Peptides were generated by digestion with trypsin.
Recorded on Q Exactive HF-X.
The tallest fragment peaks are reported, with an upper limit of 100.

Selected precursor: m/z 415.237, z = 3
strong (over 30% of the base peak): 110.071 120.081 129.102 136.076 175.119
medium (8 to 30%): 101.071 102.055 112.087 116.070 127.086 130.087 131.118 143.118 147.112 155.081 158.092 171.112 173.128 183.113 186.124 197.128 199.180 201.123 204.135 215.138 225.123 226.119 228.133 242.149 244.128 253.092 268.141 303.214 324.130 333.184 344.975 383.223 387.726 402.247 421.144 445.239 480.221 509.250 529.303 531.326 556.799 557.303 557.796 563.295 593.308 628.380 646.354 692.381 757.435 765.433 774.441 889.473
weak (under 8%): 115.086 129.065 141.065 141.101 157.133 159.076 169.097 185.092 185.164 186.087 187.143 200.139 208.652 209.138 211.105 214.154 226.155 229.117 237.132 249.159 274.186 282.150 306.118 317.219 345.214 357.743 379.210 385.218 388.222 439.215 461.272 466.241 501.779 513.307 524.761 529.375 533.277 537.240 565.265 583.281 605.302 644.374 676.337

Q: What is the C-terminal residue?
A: R = arginine.

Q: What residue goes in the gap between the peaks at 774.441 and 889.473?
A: Spacing 115.032 -> aspartate (D), residue mass 115.027.

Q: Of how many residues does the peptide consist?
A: Its length is 10 residues.

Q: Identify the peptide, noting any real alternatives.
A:
  LQIDKDDLKR - 99%

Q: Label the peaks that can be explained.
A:
immonium Q	101.071
immonium R-NH3	112.087
y1-NH3	158.092
y1	175.119
y3-NH3^2	200.139
y3^2	208.652
a2	214.154
b2-NH3	225.123
b2	242.149
y2	303.214
y6-NH3^2	379.210
y6^2	387.726
y7^2	445.239
y8^2	501.779
y4-H2O	513.307
y4	531.326
y9-H2O^2	556.799
y9-NH3^2	557.303
y5	646.354
y6	774.441
y7	889.473